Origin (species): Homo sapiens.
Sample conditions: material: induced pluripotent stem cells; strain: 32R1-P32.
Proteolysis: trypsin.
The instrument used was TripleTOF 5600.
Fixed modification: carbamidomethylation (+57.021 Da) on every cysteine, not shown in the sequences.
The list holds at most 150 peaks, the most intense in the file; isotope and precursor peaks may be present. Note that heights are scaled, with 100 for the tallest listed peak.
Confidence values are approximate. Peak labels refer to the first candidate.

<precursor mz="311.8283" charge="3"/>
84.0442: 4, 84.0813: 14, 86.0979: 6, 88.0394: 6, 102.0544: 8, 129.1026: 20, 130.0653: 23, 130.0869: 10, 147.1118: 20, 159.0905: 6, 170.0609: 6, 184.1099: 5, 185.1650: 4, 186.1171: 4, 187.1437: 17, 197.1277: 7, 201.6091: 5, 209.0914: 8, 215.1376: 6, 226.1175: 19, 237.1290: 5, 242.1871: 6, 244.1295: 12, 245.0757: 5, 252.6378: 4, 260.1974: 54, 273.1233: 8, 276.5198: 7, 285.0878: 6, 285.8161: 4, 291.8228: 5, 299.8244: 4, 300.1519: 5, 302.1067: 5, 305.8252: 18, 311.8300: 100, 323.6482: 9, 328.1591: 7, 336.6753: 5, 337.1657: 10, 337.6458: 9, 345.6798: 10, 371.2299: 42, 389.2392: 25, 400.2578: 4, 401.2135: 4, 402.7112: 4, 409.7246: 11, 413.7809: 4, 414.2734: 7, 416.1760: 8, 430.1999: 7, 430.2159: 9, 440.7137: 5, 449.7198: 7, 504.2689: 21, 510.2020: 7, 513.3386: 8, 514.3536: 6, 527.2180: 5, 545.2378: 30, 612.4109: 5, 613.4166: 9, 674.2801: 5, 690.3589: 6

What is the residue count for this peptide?
Residue count: 7.

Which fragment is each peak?
147.1118 y1 +K
260.1974 y2 +L
389.2392 y3 +E
504.2689 y4 +D
252.6378 y4++
690.3589 y5 +W
345.6798 y5++
409.7246 y6++ +K
244.1295 b2 +DK
430.2159 b3 +W
545.2378 b4 +D
273.1233 b4++
674.2801 b5 +E
337.6458 b5++
129.1026 y1-H2O
130.0869 y1-NH3
242.1871 y2-H2O
371.2299 y3-H2O
186.1171 y3-H2O++
336.6753 y5-H2O++
337.1657 y5-NH3++
401.2135 y6-NH3++
226.1175 b2-H2O
527.2180 b4-H2O
88.0394 a1
305.8252 precursor-H2O+++
311.8300 precursor+++
245.0757 internal DE
84.0442 imm(E-H2O)
84.0813 imm(K-NH3)
86.0979 imm(L/I)
102.0544 imm(E)
159.0905 imm(W)

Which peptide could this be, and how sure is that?
DKWDELK
Confidence in the match: 0.99